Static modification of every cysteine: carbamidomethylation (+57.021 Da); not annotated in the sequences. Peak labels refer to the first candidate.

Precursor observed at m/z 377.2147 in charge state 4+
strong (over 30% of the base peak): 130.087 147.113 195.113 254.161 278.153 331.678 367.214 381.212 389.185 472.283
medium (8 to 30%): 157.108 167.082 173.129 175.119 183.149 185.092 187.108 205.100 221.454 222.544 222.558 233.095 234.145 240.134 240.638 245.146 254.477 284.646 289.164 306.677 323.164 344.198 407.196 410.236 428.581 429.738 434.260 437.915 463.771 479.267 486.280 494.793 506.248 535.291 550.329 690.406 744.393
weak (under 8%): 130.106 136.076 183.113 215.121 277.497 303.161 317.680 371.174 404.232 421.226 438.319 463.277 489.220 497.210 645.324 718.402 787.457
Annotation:
* 147.113 = y1
* 278.153 = y2
* 407.196 = y3
* 535.291 = y4
* 254.161 = b2
* 506.248 = b4
* 331.678 = b5++
* 221.454 = b5+++
* 381.212 = b6++
* 254.477 = b6+++
* 429.738 = b7++
* 486.280 = b8++
* 550.329 = b9++
* 410.236 = b10+++
* 130.087 = y1-NH3
* 389.185 = y3-H2O
* 187.108 = b3-H2O++
* 489.220 = b4-NH3
* 645.324 = b5-NH3
* 323.164 = b5-NH3++
* 744.393 = b6-NH3
* 421.226 = b7-NH3++
Best candidate: RPHDRVPLKEMK
P(correct): 99%
Other candidates: n/a
Mods: none; Formula: C65H112N22O17S; Calculated mass: 1504.8297 Da; Share of listed intensity explained: 55%; Bonds covered: 9 of 11; Neutral mass: 1504.830 Da

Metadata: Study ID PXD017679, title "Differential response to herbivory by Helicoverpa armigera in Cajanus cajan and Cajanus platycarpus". Organism(s): Cajanus cajan. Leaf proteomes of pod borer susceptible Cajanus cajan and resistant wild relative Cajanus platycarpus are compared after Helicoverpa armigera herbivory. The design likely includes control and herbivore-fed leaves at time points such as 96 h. Conditions of this sample: material: leaf. Protease: trypsin. Mass spectrometer used: Q Exactive HF.